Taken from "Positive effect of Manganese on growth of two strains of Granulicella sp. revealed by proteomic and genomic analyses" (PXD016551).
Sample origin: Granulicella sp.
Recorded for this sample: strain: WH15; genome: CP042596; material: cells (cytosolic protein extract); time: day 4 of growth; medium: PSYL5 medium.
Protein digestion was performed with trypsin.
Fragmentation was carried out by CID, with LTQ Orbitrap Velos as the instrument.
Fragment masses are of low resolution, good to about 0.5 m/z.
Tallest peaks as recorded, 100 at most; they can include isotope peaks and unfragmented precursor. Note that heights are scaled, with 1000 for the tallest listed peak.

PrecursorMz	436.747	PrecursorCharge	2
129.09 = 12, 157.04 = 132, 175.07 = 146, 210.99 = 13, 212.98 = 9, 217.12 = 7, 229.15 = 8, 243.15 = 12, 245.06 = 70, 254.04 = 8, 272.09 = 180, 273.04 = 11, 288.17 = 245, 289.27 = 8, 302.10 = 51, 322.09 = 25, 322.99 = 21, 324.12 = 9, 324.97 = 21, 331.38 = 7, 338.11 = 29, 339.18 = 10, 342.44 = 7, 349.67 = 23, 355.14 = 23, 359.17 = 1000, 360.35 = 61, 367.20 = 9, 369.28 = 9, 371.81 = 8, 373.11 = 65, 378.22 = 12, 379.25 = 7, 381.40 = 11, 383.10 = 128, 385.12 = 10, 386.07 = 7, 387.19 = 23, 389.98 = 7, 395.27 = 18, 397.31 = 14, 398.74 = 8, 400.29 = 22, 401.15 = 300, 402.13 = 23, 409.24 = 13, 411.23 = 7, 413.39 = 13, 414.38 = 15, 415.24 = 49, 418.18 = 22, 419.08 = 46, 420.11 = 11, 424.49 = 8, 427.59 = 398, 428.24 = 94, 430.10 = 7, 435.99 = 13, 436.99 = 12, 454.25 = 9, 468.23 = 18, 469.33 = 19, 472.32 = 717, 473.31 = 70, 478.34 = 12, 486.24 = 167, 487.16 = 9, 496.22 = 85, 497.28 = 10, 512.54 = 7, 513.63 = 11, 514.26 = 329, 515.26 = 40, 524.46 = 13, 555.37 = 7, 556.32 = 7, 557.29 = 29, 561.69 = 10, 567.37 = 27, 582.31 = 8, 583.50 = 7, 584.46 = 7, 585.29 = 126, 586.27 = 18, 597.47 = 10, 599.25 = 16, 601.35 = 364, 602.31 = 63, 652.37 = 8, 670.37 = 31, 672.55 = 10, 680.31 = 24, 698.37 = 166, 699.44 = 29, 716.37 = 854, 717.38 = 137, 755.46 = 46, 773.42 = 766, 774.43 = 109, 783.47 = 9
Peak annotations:
mz,ion
175.07,y1 +R
288.17,y2 +I
359.17,y3 +A
472.32,y4 +I
601.35,y5 +E
716.37,y6 +D
773.42,y7 +G
387.19,y7 2+
157.04,b2 +VG
272.09,b3 +D
401.15,b4 +E
514.26,b5 +I
585.29,b6 +A
698.37,b7 +I
755.46,y7-H2O
383.10,b4-H2O
496.22,b5-H2O
567.37,b6-H2O
680.31,b7-H2O
373.11,a4
486.24,a5
557.29,a6
670.37,a7
427.59,parent-H2O 2+
360.35,y3 isotope
402.13,b4 isotope
473.31,y4 isotope
497.28,b5-H2O isotope
515.26,b5 isotope
586.27,b6 isotope
602.31,y5 isotope
717.38,y6 isotope
774.43,y7 isotope
Possible sequences: {"VGDEIAIR": "confident, 99%"}
Monoisotopic mass: 871.4763 Da; Bond coverage: 7 of 7; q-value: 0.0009; Precursor neutral mass: 871.479 Da; Order taken from the database: none